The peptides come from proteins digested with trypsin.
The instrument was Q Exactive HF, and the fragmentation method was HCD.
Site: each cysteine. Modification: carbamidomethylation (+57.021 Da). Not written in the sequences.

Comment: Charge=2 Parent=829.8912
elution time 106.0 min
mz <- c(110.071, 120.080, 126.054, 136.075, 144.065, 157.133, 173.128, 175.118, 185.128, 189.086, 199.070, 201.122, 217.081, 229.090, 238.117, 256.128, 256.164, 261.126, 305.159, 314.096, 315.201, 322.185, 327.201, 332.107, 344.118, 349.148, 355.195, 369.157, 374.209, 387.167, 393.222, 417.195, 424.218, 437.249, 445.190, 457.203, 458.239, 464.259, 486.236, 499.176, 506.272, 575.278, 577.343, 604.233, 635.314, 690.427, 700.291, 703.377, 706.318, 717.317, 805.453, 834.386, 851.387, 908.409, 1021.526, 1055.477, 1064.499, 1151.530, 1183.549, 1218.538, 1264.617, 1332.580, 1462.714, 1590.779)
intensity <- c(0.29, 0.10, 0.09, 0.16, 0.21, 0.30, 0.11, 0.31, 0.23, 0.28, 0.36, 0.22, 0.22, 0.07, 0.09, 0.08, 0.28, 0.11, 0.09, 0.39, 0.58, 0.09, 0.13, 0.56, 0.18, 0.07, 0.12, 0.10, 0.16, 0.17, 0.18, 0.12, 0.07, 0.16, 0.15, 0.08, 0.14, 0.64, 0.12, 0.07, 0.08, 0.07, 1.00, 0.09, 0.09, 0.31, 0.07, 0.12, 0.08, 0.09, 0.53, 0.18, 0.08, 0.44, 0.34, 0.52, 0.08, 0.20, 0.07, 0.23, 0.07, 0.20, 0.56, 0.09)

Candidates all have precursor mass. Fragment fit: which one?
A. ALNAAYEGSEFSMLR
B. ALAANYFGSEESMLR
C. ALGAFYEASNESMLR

It's B: ALAANYFGSEESMLR. Matching the b and y ions to the spectrum gives 5 for A, 11 for B and 4 for C.

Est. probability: 0.90
Assigned peaks: 120.08 (F immonium); 136.08 (Y immonium); 157.13 (a2); 175.12 (y1); 185.13 (b2); 256.16 (b3); 327.20 (b4); 349.15 (int ANY); 417.20 (y7-H2O++); 424.22 (b5-NH3); 506.27 (y4); 635.31 (y5); 851.39 (y7); 908.41 (y8); 1055.48 (y9); 1218.54 (y10); 1332.58 (y11)